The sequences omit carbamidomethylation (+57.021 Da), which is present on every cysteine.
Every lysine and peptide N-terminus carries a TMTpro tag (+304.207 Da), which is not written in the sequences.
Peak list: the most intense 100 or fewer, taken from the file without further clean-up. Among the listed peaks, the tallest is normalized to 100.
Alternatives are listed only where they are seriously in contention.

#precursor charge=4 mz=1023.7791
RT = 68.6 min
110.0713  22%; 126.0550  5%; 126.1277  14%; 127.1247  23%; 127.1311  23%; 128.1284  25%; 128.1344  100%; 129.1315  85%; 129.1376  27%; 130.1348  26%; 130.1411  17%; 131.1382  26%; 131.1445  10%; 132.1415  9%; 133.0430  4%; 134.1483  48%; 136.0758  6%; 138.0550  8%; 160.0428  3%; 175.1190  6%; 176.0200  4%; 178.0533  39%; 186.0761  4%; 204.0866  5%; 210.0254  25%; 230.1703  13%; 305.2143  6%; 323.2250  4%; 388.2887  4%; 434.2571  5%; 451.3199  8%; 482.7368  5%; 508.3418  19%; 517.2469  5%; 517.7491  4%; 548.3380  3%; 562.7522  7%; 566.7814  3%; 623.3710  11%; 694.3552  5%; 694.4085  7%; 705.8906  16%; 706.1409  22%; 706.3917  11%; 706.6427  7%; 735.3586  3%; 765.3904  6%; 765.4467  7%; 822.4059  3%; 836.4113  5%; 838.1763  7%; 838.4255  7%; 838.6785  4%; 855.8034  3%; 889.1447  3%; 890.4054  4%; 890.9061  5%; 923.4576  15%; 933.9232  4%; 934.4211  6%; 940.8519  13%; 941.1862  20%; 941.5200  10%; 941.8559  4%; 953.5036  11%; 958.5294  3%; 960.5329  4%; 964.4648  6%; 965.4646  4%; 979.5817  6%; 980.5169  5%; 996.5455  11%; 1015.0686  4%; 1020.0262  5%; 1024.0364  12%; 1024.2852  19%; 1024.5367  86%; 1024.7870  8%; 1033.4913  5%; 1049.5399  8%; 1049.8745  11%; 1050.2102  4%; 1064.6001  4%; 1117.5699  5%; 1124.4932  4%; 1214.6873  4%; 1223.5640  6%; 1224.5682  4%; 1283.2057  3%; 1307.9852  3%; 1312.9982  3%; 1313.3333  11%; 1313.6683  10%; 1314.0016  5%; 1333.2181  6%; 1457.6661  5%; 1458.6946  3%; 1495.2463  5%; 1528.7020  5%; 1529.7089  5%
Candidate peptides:
1. ESNSNQCVYAAHNSVVIDECKVTLAAN(deam)GK: 0.99
Mods: deamidation on N27; Chemical formula: C155[13C]21H286N42[15N]6O58S2; Theoretical neutral mass: 4091.0874 Da; Precursor error: -0.0 ppm; Bonds covered: 15 of 28; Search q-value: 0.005; Protein match: Excitatory amino acid transporter 2 (Slc1a2, P43006); Organism: Mus musculus; Precursor neutral mass: 4091.087 Da
Fragment matches:
ion	m/z
immonium H	110.0713
reporter ion	126.1277
reporter ion	127.1247
reporter ion	127.1311
reporter ion	128.1284
reporter ion	128.1344
reporter ion	129.1315
reporter ion	129.1376
reporter ion	130.1348
reporter ion	130.1411
reporter ion	131.1382
reporter ion	131.1445
reporter ion	132.1415
immonium C(cam)	133.0430
reporter ion	134.1483
immonium Y	136.0758
intact tag	305.2143
b(1)	434.2571
y(1)	451.3199
y(2)	508.3418
y(3)	623.3710
y(4)	694.4085
y(5)	765.4467
b(5)	836.4113
b(13)^2+	890.4054
b(13)^2+ isotope	890.9061
b(14)^2+	933.9232
b(14)^2+ isotope	934.4211
b(6)	964.4648
b(6) isotope	965.4646
y(7)	979.5817
b(7)	1124.4932
b(8)	1223.5640
b(8) isotope	1224.5682
b(10)	1457.6661
b(11)	1528.7020
b(11) isotope	1529.7089

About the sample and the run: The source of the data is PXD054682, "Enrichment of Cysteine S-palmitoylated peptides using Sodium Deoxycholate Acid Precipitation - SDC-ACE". The study's record names Acyrthosiphon pisum and Mus musculus. Sample details: material: tissue membrane protein fraction (pooled TMT mix of six tissues); tmt channels: kidney, heart, brain, liver, brown adipose tissue, white adipose tissue (2 replicates each), tissue mixture; extract: SDC-ACE enriched de-palmitoylated peptides; method: TMTpro labelling, high pH RP fractionation, Orbitrap Exploris 480, HCD; fraction: high pH fraction 05. The digestion used trypsin. These are HCD spectra.